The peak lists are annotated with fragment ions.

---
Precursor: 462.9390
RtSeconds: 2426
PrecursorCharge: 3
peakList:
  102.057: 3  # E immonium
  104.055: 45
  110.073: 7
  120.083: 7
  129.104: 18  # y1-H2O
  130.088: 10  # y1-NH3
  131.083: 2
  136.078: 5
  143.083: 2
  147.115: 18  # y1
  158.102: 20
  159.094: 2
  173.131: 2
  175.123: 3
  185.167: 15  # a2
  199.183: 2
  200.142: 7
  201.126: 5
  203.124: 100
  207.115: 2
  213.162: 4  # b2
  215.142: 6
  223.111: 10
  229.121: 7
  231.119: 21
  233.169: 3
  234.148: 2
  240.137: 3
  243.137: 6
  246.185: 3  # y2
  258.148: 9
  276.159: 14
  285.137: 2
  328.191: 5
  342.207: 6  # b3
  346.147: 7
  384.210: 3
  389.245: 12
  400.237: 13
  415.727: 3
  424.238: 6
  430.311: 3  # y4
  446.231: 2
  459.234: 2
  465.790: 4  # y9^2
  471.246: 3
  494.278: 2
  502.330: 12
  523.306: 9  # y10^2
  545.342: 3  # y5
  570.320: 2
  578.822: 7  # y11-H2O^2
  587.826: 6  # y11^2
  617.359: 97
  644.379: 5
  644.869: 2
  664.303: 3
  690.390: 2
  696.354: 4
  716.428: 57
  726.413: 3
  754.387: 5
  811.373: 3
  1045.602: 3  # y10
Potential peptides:
1. VLEN(deam)GTKVDIAVK [90%]
Calculated monoisotopic mass: 1385.7766 Da | Intensity explained: 17% | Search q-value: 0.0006 | Taxon: Carnobacterium maltaromaticum | Neutral mass: 1385.795 Da

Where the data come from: Recorded for this sample: material: bacterial cells; medium: meat simulation medium; time: exponential growth phase. Peptides were generated by digestion with trypsin. The instrument in this experiment was Q Exactive HF-X; ions were fragmented by HCD.